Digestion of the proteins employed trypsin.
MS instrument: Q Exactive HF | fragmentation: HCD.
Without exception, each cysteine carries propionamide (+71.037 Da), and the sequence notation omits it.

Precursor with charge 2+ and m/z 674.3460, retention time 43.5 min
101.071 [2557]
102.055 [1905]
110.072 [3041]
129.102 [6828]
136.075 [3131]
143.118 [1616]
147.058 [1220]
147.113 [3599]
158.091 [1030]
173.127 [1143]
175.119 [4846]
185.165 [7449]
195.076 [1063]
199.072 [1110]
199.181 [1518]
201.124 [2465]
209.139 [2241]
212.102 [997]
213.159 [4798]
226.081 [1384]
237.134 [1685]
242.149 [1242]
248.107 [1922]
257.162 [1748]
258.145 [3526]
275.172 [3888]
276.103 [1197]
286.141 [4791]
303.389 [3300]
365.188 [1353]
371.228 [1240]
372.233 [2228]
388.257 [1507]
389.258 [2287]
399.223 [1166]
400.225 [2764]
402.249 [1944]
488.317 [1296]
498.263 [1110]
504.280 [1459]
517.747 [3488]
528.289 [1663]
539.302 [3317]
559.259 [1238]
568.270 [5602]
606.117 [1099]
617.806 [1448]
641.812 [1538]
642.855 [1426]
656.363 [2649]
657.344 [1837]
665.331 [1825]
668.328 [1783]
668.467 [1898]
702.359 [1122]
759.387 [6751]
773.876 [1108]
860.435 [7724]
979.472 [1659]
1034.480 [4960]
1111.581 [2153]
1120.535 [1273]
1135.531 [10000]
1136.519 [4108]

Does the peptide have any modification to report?
Modifications to report: none.

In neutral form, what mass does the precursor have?
1346.677 Da, from (m/z − 1.00728) × 2.

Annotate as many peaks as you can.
{"y1": 175.119, "y3": 402.249, "y4": 539.302, "y5": 702.359, "y6": 759.387, "y7": 860.435, "y8": 1034.480, "y8^2": 517.747, "y9": 1135.531, "y9^2": 568.270, "y10^2": 617.806, "b2": 213.159, "y1-NH3": 158.091, "y2-NH3": 257.162, "y9-H2O^2": 559.259, "a2": 185.165, "p-H2O^2": 665.331, "internal VT-CO": 173.127, "internal VT": 201.124, "internal TC-CO": 248.107, "internal TC": 276.103, "imm. Q": 101.071, "imm. H": 110.072, "imm. Y": 136.075}

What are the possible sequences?
LVTCTGYHQVR
Assignment confidence: firm, 99%

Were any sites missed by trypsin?
The peptide contains none.

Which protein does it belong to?
WD repeat-containing protein 74 (WDR74, Q6RFH5), residues 198 to 208.